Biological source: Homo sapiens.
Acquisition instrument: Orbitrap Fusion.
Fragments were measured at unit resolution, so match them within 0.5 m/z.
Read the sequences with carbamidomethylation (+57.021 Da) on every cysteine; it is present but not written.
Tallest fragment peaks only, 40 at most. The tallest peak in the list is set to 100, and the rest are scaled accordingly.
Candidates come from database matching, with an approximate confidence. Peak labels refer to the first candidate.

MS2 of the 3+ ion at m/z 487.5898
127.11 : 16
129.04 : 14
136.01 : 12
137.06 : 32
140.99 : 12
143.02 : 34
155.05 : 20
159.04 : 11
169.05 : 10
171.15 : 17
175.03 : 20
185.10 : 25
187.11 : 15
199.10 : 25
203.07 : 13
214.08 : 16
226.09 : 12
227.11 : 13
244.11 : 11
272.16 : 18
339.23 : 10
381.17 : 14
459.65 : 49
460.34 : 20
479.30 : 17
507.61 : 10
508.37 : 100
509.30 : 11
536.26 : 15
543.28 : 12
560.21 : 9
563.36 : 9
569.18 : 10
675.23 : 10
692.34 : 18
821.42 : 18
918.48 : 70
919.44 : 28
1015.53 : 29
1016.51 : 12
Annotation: 143.02: b2; 185.10: y1; 214.08: b3; 272.16: b6^2+; 339.23: y8^3+; 459.65: y7^2+; 508.37: y8^2+; 543.28: b6; 563.36: y4; 692.34: y5; 821.42: y6; 918.48: y7; 919.44: y7 iso1; 1015.53: y8; 1016.51: y8 iso1
Call: AAAMTPPEEELK(+8)R(+10)
ID confidence: confident
Modifications: a heavy SILAC label on K12 and a heavy SILAC label on R13 | Chemical formula: C49[13C]12H103N11[15N]6O21S | Mass error: +1.1 ppm | Share of listed intensity explained: 55% | Bonds covered: 8 of 12 | Residues whose order the peaks leave open: M4-T5, E10-K12